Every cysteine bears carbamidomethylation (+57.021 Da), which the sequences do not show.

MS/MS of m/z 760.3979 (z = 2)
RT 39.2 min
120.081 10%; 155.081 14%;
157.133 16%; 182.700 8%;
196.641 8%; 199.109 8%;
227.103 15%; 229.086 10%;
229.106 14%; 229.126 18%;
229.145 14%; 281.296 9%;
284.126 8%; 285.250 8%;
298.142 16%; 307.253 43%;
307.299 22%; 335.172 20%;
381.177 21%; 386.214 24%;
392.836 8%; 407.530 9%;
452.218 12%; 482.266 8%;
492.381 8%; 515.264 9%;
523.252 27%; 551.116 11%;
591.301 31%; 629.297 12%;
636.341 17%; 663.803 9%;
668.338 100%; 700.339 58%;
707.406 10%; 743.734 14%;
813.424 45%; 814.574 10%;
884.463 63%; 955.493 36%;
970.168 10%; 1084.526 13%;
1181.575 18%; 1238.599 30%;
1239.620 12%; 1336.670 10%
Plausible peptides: {"ALPGPEAAIANEPNR": 0.99}
Formula: C65H106N20O22
Calculated monoisotopic mass: 1518.7791 Da
Explained intensity: 67%
Protein match: Putative cuticular protein (A0A6B0V111)
Protein's organism: Ixodes ricinus
Cleavage: one end was not made by the enzyme
Peak annotations: 386.214 (y3) | 515.264 (y4) | 629.297 (y5) | 700.339 (y6) | 813.424 (y7) | 884.463 (y8) | 955.493 (y9) | 1084.526 (y10) | 1181.575 (y11) | 591.301 (y11 2+) | 1238.599 (y12) | 668.338 (y13 2+) | 636.341 (b7) | 157.133 (a2) | 155.081 (int PG) | 199.109 (int PE-CO) | 227.103 (int PE) | 284.126 (int GPE) | 298.142 (int PEA) | 381.177 (int PGPE) | 452.218 (int PGPEA) | 482.266 (int PEAAI) | 523.252 (int PGPEAA)

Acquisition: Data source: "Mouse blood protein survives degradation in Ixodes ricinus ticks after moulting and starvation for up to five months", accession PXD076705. The specimen is from Ixodes ricinus. Recorded for this sample: material: whole tick protein extract (pooled ticks). Protease used: trypsin. Peptides were fragmented with HCD and the spectra were recorded on Q Exactive HF.